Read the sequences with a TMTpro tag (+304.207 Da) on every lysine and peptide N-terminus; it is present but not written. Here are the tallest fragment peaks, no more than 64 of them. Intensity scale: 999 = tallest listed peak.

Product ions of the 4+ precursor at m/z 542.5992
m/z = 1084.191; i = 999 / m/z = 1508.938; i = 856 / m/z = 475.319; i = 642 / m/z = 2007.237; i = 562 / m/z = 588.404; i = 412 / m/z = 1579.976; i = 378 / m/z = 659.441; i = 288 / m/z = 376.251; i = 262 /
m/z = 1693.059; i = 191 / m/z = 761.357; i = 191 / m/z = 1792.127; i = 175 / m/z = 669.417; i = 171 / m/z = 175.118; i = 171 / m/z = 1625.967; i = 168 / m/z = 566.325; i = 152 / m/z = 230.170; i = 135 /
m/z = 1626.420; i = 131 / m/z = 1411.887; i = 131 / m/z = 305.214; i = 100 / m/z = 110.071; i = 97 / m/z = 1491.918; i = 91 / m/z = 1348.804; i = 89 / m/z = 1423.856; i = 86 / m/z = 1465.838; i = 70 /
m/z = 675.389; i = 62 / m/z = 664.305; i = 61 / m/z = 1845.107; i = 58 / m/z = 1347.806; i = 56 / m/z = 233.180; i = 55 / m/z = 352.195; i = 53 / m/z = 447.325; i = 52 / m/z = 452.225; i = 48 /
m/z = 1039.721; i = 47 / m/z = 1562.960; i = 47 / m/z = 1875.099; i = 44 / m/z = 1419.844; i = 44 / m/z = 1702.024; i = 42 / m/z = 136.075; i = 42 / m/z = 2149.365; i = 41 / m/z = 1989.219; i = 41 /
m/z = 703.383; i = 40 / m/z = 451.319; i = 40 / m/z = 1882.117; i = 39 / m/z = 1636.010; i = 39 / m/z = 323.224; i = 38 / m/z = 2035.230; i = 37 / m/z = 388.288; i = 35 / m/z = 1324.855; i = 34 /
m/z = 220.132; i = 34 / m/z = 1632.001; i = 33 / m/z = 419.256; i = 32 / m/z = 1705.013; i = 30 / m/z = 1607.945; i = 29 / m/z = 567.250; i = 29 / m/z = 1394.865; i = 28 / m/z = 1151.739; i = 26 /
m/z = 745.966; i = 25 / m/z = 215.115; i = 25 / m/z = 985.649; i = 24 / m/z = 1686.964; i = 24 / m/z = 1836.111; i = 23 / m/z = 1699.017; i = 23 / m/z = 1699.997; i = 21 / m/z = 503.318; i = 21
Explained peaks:
p^2	1084.191
y8	1508.938
b2	475.319
b3	588.404
y9	1579.976
b4	659.441
b1	376.251
y10	1693.059
y11	1792.127
y1	175.118
y7	1411.887
tag ion	305.214
y8-NH3	1491.918
a2	447.325
y3	1039.721
y9-NH3	1562.960
y6	1324.855
y7-NH3	1394.865
y4-NH3	1151.739
y8-H2O^2	745.966
Call: AVIAPSGVEKKR
Confidence: 99%
Mods: only the fixed ones
Formula: C79[13C]21H174N20[15N]6O25
Calculated monoisotopic mass: 2166.3670 Da
Cleavages seen: 8 of 11
Taxon: Mus musculus
Measured neutral mass: 2166.368 Da

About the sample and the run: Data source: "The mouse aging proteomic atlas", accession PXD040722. The sample was prepared from Mus musculus. Sample conditions: strain: C57BL/6J; genotype: wild type; mixed in run: ages 6, 15, 24 and 30 months. Proteolysis was carried out with trypsin. Spectra were acquired on Orbitrap Fusion Lumos.